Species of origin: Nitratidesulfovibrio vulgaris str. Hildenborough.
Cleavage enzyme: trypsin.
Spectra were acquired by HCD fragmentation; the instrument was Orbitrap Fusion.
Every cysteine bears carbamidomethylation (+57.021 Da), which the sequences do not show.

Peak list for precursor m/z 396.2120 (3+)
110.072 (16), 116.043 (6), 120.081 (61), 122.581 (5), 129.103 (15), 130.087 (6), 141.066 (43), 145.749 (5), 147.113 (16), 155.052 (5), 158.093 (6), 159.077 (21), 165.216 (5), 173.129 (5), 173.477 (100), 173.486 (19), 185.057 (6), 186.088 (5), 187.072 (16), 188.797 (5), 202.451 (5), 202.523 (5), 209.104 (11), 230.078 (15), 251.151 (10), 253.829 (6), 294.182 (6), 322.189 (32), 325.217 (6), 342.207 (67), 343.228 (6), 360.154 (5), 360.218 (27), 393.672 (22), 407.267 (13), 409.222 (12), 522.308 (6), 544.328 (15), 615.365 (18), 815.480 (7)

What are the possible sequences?
ADNASLAHLFK
Match probability: 99%

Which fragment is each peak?
110.072 (Imm-H), 120.081 (Imm-F), 129.103 (y1-H2O), 130.087 (y1-NH3), 147.113 (y1), 159.077 (a2), 187.072 (b2), 294.182 (y2), 322.189 (LAH internal), 407.267 (y3), 409.222 (SLAH internal), 544.328 (y4), 615.365 (y5), 815.480 (y7)

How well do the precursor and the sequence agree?
Theoretical m/z 396.2120; mass error 0.0 ppm.

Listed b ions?
b2.